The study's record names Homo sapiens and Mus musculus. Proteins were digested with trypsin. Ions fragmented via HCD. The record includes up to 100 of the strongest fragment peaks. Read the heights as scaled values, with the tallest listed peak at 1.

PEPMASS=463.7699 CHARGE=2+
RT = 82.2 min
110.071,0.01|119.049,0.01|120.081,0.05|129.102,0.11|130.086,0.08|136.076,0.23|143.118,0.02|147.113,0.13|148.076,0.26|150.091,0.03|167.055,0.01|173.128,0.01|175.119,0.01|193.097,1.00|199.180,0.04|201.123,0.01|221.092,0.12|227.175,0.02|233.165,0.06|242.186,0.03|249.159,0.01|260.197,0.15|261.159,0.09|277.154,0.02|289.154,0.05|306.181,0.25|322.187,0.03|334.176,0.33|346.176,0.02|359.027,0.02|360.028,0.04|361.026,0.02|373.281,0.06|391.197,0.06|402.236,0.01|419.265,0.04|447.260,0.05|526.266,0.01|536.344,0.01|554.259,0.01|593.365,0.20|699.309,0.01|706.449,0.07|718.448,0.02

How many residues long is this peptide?
Residues: 7.

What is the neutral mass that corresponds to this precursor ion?
First m/z − 1.00728, then × 2: 925.525 Da.

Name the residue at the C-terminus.
It is lysine (K).

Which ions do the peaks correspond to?
mz,ion
147.113,y1
260.197,y2
373.281,y3
536.344,y4
593.365,y5
706.449,y6
221.092,b1
334.176,b2
391.197,b3
554.259,b4
129.102,y1-H2O
130.086,y1-NH3
242.186,y2-H2O
193.097,a1
306.181,a2
526.266,a4
199.180,int LL-CO
227.175,int LL
249.159,int YL-CO
277.154,int YL
447.260,int LGYL
136.076,immonium Y

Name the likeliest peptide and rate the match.
#1 [Carbamidomethyl]-YLGYLLK	85%

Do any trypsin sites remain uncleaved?
It has none.